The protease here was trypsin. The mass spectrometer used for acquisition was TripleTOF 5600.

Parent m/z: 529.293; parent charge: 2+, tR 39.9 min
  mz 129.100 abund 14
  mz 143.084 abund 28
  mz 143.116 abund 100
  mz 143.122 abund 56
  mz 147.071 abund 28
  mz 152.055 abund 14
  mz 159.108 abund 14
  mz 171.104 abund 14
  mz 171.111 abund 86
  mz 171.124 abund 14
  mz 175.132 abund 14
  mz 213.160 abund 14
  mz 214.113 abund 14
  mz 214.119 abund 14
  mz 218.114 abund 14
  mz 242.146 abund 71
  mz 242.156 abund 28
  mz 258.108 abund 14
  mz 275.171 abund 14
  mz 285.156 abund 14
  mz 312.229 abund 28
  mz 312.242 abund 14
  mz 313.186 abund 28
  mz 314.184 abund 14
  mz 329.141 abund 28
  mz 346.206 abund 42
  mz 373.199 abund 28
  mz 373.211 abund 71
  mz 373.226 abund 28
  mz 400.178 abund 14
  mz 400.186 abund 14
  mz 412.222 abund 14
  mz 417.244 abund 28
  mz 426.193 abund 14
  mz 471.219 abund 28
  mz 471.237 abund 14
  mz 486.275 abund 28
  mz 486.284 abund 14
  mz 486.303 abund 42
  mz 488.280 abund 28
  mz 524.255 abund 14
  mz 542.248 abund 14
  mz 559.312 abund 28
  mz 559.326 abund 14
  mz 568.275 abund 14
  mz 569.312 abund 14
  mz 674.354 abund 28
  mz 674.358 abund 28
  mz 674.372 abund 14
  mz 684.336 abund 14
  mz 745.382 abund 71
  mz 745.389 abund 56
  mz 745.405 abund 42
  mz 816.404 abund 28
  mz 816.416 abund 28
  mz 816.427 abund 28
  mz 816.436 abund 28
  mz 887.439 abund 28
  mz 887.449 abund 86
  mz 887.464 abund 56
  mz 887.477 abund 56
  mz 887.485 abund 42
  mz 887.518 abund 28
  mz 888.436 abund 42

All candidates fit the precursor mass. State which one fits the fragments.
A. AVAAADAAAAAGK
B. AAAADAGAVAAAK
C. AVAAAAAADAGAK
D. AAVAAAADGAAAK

Candidate A: AVAAADAAAAAGK. For the b and y ions, the match counts are 13 for A, 5 for B, 10 for C and 8 for D.

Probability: 99%
Ion assignments: a2 = 143.116, b2 = 171.111, b3 = 242.146, y9 = 745.382, y11 = 887.464, y4 = 346.206, b4 = 313.186, y9++ = 373.199, y5 = 417.244, y6 = 488.280, y8 = 674.354, y10 = 816.416, y1-H2O = 129.100, internal AAA = 214.119, internal AAD = 258.108, y3 = 275.171, internal AAAA = 285.156, y7 = 559.326